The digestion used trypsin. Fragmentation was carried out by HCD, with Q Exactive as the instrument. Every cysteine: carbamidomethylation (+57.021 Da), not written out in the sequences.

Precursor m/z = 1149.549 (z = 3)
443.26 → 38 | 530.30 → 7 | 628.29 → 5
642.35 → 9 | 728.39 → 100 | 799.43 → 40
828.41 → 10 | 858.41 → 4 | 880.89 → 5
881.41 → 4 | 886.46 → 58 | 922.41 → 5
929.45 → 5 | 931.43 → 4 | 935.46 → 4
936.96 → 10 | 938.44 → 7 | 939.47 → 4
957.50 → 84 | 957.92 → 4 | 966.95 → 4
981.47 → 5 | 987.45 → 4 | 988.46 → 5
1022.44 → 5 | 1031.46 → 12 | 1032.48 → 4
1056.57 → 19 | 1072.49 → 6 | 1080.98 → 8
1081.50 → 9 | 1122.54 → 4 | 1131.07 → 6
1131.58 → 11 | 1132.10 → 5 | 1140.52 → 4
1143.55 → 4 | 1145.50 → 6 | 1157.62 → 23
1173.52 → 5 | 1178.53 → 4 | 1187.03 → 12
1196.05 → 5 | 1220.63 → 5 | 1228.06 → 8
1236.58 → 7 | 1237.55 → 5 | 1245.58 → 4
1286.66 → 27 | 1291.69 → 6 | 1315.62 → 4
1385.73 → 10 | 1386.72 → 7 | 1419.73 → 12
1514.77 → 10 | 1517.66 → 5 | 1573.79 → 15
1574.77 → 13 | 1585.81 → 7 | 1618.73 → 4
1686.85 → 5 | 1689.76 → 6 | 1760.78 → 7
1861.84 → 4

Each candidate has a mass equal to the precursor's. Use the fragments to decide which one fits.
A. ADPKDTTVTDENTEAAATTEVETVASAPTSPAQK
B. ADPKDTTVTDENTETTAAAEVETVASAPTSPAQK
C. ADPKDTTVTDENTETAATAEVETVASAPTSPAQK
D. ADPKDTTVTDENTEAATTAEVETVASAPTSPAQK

C = ADPKDTTVTDENTETAATAEVETVASAPTSPAQK. Counting the matched b and y ions gives 22 for A, 26 for B, 30 for C and 28 for D.

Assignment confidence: near certain
Annotated peaks: y4 at 443.26, y5 at 530.30, y7 at 728.39, y8 at 799.43, y9 at 886.46, y10 at 957.50, y11 at 1056.57, y12 at 1157.62, y13 at 1286.66, y14 at 1385.73, y15 at 1514.77, y16 at 1585.81, y17 at 1686.85, b6 at 628.29, b8 at 828.41, b9 at 929.45, b11 at 1173.52, b14 at 1517.66, b15 at 1618.73, b16 at 1689.76, b17 at 1760.78, b17^2 at 880.89, b18 at 1861.84, b18^2 at 931.43, b19^2 at 966.95, b20^2 at 1031.46, b21^2 at 1080.98, b22^2 at 1145.50, b23^2 at 1196.05, b24^2 at 1245.58, b18-H2O^2 at 922.41, b19-H2O^2 at 957.92, b20-H2O^2 at 1022.44, b21-NH3^2 at 1072.49, b23-H2O^2 at 1187.03, b24-H2O^2 at 1236.58, precursor-H2O^3 at 1143.55, internal PKDTTV at 642.35